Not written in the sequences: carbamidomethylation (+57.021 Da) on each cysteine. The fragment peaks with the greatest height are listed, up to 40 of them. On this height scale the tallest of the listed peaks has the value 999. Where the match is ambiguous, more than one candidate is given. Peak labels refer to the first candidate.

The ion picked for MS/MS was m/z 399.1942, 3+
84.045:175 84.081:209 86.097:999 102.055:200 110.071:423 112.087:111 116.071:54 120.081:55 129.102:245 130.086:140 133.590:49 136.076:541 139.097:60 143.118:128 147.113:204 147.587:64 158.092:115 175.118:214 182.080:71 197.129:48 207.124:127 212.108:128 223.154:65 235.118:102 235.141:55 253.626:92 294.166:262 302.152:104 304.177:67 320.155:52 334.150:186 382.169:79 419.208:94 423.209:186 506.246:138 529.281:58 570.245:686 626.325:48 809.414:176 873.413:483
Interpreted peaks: y1 at 182.080 | y4 at 529.281 | y5 at 626.325 | b2 at 294.166 | b2 2+ at 147.587 | b3 at 423.209 | b3 2+ at 212.108 | b4 at 570.245 | b5 2+ at 334.150 | b4-CH4SO at 506.246 | internal PH-CO at 207.124 | internal PH at 235.118 | Imm-E-H2O at 84.045 | Imm-L/I at 86.097 | Imm-E at 102.055 | Imm-H at 110.071 | Imm-R-NH3 at 112.087 | Imm-Y at 136.076
Peptide: RHEM(ox)PPHIY
Probability correct: 98%
Modified residues: oxidation on M4; Calculated monoisotopic mass: 1194.5604 Da; Error: +0.3 ppm; Share of listed intensity explained: 62%; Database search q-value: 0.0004; Precursor neutral mass: 1194.561 Da; Residues the ladder does not order: R1-H2, P6-I8

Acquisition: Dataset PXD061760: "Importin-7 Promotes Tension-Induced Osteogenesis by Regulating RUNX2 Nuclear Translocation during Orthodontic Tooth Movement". organism=Rattus norvegicus. Recorded for this sample: material: bone marrow mesenchymal stem cells (lysate); pull-down: IgG control; extract: immunoprecipitate. Enzymatic digestion was performed using trypsin. MS instrument: Q Exactive. Processing: isotope clusters collapsed and converted to charge 1; other peaks left as measured.